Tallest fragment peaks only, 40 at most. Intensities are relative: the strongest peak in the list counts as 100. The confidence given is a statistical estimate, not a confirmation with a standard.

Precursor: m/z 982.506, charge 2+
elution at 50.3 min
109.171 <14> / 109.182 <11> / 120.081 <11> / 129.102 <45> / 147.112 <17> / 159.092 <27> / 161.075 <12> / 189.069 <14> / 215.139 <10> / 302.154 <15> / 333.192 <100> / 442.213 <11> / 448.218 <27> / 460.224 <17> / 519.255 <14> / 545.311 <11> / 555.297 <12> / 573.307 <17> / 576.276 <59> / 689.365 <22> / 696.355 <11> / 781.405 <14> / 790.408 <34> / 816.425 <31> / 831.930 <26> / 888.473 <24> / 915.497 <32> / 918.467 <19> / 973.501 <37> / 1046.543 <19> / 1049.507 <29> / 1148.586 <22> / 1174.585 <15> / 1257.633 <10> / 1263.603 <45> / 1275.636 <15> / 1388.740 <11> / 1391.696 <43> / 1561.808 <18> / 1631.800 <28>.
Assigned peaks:
129.102 → y1-H2O
147.112 → y1
159.092 → imm. W
161.075 → a2
189.069 → b2
215.139 → LT internal
302.154 → b3
333.192 → y2
442.213 → b5-H2O
448.218 → y3
460.224 → b5
519.255 → y4
545.311 → a6
555.297 → b6-H2O
573.307 → b6
576.276 → y5
689.365 → y6
696.355 → y12²⁺
781.405 → y14²⁺
790.408 → y7
816.425 → b8
831.930 → y15²⁺
888.473 → y16²⁺
915.497 → b9
918.467 → y8
973.501 → parent-H2O²⁺
1046.543 → b10
1049.507 → y9
1148.586 → y10
1174.585 → b11
1257.633 → b12-H2O
1263.603 → y11
1275.636 → b12
1388.740 → b13
1391.696 → y12
1561.808 → y14
1631.800 → b16
Peptide candidates: {"GMLTGLKDVMQTIGADWK": 0.99}
Modified residues: none
Monoisotopic mass: 1962.9907 Da
Backbone bonds with an ion: 16 of 17
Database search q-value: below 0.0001
Protein match: Uncharacterized protein (Amuc_0513, B2UNY1)
Residues: 383-400
Species: Akkermansia muciniphila
Observed mass: 1962.997 Da
Order taken from the database: G1-M2

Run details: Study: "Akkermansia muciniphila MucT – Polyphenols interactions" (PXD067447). organism=Akkermansia muciniphila ATCC BAA-835. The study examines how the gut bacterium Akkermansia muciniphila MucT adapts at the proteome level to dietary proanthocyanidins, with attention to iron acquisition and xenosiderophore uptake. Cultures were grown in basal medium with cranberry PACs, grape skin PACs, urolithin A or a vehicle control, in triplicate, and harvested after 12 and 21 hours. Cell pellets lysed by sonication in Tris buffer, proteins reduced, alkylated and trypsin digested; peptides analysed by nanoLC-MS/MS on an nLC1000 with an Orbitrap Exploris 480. Recorded for this sample: strain: MucT (ATCC BAA-835); material: cells; medium: basal medium; treatment: vehicle control; time: 21 h. Digestion: trypsin. The fragmentation method was HCD, and the measurements were made on Orbitrap Exploris 480.